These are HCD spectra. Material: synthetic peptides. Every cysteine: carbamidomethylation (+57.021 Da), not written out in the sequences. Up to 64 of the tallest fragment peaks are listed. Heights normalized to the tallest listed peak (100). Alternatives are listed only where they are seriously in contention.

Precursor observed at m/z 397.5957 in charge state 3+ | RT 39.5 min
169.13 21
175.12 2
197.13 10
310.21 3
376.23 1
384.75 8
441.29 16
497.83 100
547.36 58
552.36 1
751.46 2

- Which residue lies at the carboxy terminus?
  Arginine [R].

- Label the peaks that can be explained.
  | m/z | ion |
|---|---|
| 175.12 | y1 +R |
| 384.75 | y7^2 |
| 441.29 | y8^2 +L |
| 497.83 | y9^2 +L |
| 547.36 | y10^2 +V |
| 197.13 | b2 +PV |
| 310.21 | b3 +L |
| 751.46 | y7-17 |
| 376.23 | y7-17^2 |
| 169.13 | a2 |

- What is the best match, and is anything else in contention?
  PVLLGPRGLLR
Match confidence: 99%

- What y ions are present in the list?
  y1, y7, y8, y9 and y10.